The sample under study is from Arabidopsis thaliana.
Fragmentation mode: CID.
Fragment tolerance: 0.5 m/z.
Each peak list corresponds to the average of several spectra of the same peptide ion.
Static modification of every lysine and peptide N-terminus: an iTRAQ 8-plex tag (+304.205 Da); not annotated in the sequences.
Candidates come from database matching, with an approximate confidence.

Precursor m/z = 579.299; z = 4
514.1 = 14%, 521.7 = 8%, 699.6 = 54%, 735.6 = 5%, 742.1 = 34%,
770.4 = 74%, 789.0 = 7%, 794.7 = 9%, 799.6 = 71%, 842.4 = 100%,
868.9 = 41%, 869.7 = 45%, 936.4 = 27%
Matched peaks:
936.4: y8
742.1: y10(2+) +NK
770.4: y11(2+) +G
514.1: y11(3+)
842.4: y13(2+) +SG
Top hit: AALASGGNKDEEDSEGR (prob. 0.90)
Modifications: only the fixed ones; Monoisotopic mass: 2313.1658 Da; Share of listed intensity explained: 51%; Residues whose order the peaks leave open: A1-A4, S5-G6, N8-K9, D10-R17